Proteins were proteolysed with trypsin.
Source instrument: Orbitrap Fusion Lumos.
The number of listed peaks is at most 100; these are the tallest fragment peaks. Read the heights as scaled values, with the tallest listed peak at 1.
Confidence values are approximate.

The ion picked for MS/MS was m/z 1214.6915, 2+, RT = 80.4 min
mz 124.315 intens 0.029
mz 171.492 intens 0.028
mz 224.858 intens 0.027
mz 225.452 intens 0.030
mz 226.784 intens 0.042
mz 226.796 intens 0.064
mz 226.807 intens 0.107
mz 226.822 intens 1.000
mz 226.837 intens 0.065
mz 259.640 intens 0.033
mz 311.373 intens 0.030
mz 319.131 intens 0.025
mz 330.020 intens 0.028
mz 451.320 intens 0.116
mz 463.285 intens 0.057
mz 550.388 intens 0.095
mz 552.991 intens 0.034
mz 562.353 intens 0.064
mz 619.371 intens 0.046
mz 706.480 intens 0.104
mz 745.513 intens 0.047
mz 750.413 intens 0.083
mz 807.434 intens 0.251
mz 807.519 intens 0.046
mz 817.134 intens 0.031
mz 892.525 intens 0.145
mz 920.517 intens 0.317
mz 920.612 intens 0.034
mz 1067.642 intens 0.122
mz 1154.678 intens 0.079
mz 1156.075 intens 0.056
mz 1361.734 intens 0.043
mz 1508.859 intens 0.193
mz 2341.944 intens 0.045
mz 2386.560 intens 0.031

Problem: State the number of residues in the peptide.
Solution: It contains 19 residues.

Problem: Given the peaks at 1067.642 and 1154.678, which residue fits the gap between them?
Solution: The gap is 87.036, which matches serine (S), residue mass 87.032.

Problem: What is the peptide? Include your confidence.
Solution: [+304.2071]-GTVGMGIPGSISPYTGVVK[+304.2071]
Confidence: 0.99

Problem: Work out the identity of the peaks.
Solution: 451.32 = y1; 463.29 = b2; 550.39 = y2; 562.35 = b3; 619.37 = b4; 706.48 = y4; 750.41 = b5; 807.43 = b6; 807.52 = y5; 892.53 = a7; 920.52 = b7; 1067.64 = y7; 1154.68 = y8; 1361.73 = b12; 1508.86 = y12